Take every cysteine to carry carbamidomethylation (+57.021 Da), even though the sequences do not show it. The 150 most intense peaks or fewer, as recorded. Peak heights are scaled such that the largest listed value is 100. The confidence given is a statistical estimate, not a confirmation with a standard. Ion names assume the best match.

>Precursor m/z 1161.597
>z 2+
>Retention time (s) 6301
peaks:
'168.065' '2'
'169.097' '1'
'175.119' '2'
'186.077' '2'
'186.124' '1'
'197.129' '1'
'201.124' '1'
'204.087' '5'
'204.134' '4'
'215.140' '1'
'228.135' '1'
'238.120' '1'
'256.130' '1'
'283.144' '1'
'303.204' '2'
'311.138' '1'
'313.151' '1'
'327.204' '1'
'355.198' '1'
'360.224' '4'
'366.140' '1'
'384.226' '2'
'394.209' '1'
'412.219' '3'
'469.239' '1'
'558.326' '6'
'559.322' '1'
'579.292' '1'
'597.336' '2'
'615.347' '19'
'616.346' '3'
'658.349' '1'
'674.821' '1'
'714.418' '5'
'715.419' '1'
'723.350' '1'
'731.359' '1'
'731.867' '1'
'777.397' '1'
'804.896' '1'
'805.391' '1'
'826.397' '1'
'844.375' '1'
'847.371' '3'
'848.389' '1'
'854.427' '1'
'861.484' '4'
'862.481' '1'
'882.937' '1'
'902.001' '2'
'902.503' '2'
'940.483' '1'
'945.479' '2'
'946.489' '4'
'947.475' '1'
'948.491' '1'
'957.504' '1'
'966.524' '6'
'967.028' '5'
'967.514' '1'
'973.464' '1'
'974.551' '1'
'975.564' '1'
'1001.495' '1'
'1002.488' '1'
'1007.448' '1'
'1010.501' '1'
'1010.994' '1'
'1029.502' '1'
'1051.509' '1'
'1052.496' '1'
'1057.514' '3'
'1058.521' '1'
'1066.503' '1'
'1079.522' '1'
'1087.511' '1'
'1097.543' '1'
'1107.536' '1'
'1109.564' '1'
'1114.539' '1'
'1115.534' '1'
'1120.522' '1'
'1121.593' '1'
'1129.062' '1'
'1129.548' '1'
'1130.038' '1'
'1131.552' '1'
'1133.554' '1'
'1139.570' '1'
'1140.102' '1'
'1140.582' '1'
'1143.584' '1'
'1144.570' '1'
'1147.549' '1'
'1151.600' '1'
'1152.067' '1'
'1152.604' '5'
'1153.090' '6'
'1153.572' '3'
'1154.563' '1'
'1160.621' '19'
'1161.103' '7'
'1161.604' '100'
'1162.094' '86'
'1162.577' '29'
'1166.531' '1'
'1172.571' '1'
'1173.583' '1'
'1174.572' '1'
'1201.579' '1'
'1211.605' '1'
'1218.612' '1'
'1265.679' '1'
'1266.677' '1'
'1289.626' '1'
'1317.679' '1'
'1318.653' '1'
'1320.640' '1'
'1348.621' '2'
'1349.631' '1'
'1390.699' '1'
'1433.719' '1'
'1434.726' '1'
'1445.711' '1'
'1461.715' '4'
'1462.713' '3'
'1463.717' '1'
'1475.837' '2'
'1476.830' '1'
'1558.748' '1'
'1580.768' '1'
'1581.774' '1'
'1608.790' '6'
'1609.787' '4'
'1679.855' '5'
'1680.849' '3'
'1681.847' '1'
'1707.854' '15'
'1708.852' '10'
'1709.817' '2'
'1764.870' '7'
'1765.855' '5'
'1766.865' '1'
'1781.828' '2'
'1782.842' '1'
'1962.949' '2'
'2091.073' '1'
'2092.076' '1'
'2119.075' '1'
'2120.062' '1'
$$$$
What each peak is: 204.134 y2, 303.204 y3, 360.224 y4, 558.326 y6, 615.347 y7, 714.418 y8, 861.484 y9, 1265.679 y13, 1475.837 y15, 902.001 y18²⁺, 966.524 y19²⁺, 847.371 b8, 1057.514 b10, 1114.539 b11, 1201.579 b12, 1348.621 b13, 674.821 b13²⁺, 1461.715 b14, 731.359 b14²⁺, 1608.790 b15, 804.896 b15²⁺, 1707.854 b16, 854.427 b16²⁺, 1764.870 b17, 882.937 b17²⁺, 1962.949 b19, 1010.501 b20²⁺, 2119.075 b21, 186.124 y2-H2O, 597.336 y7-H2O, 957.504 y19-H2O²⁺, 973.464 b19-NH3²⁺, 1001.495 b20-H2O²⁺, 1051.509 b21-NH3²⁺, 1320.640 a13, 1433.719 a14, 1679.855 a16, 2091.073 a21, 1152.604 parent-H2O²⁺, 1153.090 parent-NH3²⁺, 1161.604 parent²⁺, 238.120 int(GPT-H2O), 256.130 int(GPT), 313.151 int(GPTG), 355.198 int(PIGS), 412.219 int(PTGVG), 616.346 y7+i, 715.419 y8+i, 731.867 b14²⁺+i, 805.391 b15²⁺+i, 862.481 y9+i, 902.503 y18²⁺+i, 967.028 y19²⁺+i, 1010.994 b20²⁺+i, 1058.521 b10+i, 1115.534 b11+i, 1266.677 y13+i, 1349.631 b13+i, 1434.726 a14+i, 1462.713 b14+i, 1463.717 b14+2i, 1476.830 y15+i, 1609.787 b15+i, 1680.849 a16+i, 1681.847 a16+2i, 1708.852 b16+i, 2092.076 a21+i, 2120.062 b21+i
Match: AGFDEGNRPIGSFLFVGPTGVGK (almost certain, 99%)
PTMs: none
Chemical formula: C106H160N28O31

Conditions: Proteolysis: trypsin.